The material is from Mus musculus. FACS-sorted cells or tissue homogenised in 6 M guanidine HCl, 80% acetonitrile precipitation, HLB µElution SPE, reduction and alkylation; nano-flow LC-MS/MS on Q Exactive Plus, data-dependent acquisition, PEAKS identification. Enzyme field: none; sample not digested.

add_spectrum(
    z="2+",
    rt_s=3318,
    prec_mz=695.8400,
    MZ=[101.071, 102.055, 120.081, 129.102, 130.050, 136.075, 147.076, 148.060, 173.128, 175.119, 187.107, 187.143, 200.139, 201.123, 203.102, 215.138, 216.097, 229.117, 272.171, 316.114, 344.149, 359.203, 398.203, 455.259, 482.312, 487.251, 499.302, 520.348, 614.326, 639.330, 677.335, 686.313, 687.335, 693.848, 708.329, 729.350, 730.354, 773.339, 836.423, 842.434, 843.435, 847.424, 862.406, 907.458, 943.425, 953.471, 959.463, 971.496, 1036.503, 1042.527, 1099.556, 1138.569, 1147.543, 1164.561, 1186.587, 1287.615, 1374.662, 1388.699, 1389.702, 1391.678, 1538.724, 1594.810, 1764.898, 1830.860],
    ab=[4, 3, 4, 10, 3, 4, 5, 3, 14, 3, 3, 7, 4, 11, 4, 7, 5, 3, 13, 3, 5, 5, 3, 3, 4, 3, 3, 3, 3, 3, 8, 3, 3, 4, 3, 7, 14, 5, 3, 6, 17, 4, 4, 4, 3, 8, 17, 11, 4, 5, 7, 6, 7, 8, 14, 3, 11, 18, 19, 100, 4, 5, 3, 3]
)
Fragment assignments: b13 = 1138.57; imm. Y = 136.08; b5 = 398.20; parent-NH3²⁺ = 687.34
Plausible peptides:
- TAPGAYPGPTAPGAY 55%
Observed mass: 1389.665 Da